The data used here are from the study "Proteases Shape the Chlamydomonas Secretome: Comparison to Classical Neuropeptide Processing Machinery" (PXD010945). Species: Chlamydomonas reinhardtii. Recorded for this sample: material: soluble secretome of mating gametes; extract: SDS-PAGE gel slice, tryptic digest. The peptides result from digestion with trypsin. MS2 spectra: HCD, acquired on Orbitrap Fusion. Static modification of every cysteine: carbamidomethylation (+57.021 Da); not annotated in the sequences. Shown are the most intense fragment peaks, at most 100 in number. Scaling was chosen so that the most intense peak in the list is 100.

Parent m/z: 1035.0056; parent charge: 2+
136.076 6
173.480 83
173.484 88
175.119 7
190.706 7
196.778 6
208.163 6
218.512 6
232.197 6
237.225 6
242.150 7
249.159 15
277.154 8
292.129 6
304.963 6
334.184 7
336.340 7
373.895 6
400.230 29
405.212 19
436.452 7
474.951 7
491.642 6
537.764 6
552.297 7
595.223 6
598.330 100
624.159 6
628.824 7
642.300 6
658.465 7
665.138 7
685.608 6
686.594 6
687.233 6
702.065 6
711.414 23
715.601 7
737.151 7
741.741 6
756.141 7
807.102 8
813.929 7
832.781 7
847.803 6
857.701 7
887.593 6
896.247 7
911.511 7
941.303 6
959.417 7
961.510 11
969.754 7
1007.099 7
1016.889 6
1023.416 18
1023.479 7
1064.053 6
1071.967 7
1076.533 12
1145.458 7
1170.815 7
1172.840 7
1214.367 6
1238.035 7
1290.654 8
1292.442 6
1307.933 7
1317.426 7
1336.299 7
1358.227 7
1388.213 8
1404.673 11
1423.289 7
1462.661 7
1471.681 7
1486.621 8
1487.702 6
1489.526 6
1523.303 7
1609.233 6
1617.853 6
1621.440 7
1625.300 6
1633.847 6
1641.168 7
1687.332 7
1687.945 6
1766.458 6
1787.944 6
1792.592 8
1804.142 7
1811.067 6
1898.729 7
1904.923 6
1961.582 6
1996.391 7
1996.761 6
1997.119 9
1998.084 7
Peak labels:
y1: 175.119
y3: 400.230
y5: 598.330
y6: 711.414
y8: 961.510
y9: 1076.533
y12: 1404.673
b2: 277.154
b3: 405.212
b12: 1471.681
y13-CH4SO: 1487.702
a2: 249.159
imm(Y): 136.076
What it could be: {"IYQLM(+15.99)DNVDSYIPTPQR": "99%"}
Modifications: oxidation on M5
Chemical formula: C91H141N23O30S
Intensity explained: 25%
Backbone bonds with an ion: 9 of 16
Protein: Elongation factor Tu, chloroplastic (tufA, P17746)
Species: Chlamydomonas reinhardtii
Neutral mass: 2067.997 Da
Stretches of unproven order: I1-Y2, L4-M5, D6-V8, S10-Y11, P13-T14, P15-Q16